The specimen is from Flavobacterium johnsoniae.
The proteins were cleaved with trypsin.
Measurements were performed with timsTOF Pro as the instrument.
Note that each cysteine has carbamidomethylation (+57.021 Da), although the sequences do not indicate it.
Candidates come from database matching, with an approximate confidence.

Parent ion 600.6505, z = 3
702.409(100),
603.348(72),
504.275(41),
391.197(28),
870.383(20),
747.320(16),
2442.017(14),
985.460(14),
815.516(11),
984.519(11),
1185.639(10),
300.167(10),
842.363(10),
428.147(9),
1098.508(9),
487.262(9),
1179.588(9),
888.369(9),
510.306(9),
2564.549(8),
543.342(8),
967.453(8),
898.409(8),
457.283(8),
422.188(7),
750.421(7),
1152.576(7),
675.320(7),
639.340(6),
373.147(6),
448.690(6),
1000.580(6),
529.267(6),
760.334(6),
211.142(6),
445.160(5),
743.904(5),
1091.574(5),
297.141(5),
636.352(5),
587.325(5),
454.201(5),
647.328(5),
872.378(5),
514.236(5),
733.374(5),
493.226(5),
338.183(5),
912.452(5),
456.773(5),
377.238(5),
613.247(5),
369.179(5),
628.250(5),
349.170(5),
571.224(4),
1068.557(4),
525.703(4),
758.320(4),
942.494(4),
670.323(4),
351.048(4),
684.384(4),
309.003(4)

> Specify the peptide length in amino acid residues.
A total of 15 residues.

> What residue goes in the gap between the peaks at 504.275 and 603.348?
Measured gap 99.073 versus residue mass 99.068: a match to valine (V).

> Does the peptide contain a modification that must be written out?
Nope.

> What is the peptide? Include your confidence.
IWWEEGSPLVVLSER
Estimated confidence: 99%

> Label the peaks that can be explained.
ion	m/z
y3	391.197
y4	504.275
y5	603.348
y6	702.409
y8++	456.773
y11	1185.639
b2	300.167
b7	888.369
b8	985.460
b9	1098.508
b7-H2O	870.383
b10-H2O	1179.588
int PL	211.142

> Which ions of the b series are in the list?
b2, b7, b8 and b9.

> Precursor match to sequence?
theoretical_mz=600.6491; error=+2.4 ppm.